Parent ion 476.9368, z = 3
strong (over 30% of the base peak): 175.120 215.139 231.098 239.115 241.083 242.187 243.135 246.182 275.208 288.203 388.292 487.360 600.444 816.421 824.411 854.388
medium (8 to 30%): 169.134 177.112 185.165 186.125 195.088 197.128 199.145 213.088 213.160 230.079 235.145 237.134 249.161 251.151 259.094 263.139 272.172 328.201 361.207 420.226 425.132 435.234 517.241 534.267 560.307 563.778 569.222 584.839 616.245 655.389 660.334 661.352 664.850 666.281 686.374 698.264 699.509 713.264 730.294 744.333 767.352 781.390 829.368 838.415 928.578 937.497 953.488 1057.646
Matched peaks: 215.139: a_2 | 243.135: b_2 | 275.208: y_2 | 388.292: y_3 | 487.360: y_4 | 584.839: y_10-H2O++ | 600.444: y_5 | 616.245: b_5 | 699.509: y_6 | 713.264: b_6-NH3 | 730.294: b_6 | 829.368: b_7 | 928.578: y_8 | 1057.646: y_9
Interpretation: LEEEDNVLVLKK 0.99
PTMs: none | Elemental formula: C63H109N15O22 | Mass error: +1.0 ppm | Share of listed intensity explained: 33% | Cleavages seen: 9 of 11 | Peptide ends: one end was not made by the enzyme | Order not shown by the fragments: L1-E2

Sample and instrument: Biological source: Mus musculus. The protease used was trypsin. These are HCD spectra acquired on Orbitrap Exploris 480.